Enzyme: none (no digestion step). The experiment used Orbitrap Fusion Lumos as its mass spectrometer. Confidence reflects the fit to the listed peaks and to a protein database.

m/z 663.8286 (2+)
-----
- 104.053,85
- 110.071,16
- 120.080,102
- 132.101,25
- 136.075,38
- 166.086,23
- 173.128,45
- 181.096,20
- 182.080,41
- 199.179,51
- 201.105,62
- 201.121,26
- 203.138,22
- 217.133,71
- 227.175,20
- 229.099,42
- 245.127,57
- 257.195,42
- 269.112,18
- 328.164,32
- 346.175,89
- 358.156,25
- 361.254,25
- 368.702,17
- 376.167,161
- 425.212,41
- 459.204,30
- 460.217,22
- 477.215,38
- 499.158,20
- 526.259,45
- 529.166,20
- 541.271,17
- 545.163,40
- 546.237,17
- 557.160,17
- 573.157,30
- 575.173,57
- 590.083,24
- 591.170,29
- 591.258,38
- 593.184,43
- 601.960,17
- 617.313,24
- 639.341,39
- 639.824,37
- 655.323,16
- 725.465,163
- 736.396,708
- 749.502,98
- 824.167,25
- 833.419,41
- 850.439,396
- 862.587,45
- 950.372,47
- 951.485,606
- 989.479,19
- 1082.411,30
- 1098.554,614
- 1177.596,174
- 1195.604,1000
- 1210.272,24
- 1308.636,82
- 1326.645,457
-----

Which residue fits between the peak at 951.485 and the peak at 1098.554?
Gap: 147.069 | Match: phenylalanine (F) | Residue mass: 147.068

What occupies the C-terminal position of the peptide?
Tyrosine [Y].

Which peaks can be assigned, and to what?
1195.60 y10, 736.40 y6, 1098.55 y9, 951.49 y8, 1326.65 prec, 850.44 y7, 1177.60 y10-H2O, 376.17 b3, 120.08 Imm-F, 346.18 internal PFT, 104.05 Imm-M, 217.13 internal PF-CO, 201.11 a2, 245.13 internal PF, 526.26 y4, 229.10 b2, 425.21 y3, 182.08 y1, 833.42 y7-NH3, 639.34 y5, 477.22 b4, 136.08 Imm-Y, 591.26 b5, 328.16 internal PFT-H2O, 459.20 b4-H2O, 358.16 b3-H2O, 460.22 internal PFTN, 269.11 y2, 541.27 y9-NH3 2+, 368.70 y6 2+

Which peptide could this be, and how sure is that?
* MPFTNPLTRSY (prob. 99%)

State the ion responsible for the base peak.
That's y10 at m/z 1195.604, in other words the last 10 residues (PFTNPLTRSY), charge 1+.

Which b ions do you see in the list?
b2, b3, b4 and b5.